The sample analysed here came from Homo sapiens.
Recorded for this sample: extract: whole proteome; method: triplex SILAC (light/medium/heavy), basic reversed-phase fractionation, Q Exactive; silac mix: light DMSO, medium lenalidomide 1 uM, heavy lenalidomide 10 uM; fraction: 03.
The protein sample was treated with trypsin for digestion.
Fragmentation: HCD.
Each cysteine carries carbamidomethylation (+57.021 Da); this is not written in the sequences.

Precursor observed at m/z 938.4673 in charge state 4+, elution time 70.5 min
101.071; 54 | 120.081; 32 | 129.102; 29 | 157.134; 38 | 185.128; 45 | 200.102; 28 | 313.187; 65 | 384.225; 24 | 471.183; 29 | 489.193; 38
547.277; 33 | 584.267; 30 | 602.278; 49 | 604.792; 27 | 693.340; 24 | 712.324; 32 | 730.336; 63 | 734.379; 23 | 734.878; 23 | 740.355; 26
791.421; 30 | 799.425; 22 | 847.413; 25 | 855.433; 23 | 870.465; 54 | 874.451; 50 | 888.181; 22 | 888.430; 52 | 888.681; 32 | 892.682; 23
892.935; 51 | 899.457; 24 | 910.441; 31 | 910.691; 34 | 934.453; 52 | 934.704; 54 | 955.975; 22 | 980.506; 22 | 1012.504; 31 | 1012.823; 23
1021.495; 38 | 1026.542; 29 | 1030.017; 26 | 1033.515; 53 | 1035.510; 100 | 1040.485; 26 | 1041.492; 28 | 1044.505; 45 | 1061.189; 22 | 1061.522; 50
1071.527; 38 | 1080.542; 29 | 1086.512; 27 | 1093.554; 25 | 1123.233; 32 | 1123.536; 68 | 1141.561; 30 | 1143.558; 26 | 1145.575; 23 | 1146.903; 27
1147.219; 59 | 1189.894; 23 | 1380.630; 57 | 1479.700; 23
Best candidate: LAQAWFNTHRELLESNFTLVGDDGTNKEATSTGK [0.90]
Modified residues: none
Formula: C163H252N46O56
Protein match: PAT complex subunit CCDC47 (CCDC47, Q96A33)
Explained peaks:
  101.07 imm Q
  120.08 imm F
  129.10 y1-H2O
  157.13 a2
  185.13 b2
  313.19 b3
  384.23 b4
  547.28 y11++
  604.79 y12++
  693.34 y7
  734.38 b12++
  734.88 b12++ isotope
  740.36 y15++
  847.41 y17++
  855.43 b14++
  955.98 b16++
  1021.50 y20++
  1061.19 y29+++
  1061.52 y29+++ isotope
  1071.53 b18-NH3++
  1093.55 y11
  1123.23 y30+++
  1146.90 y31+++
  1380.63 y14
  1479.70 y15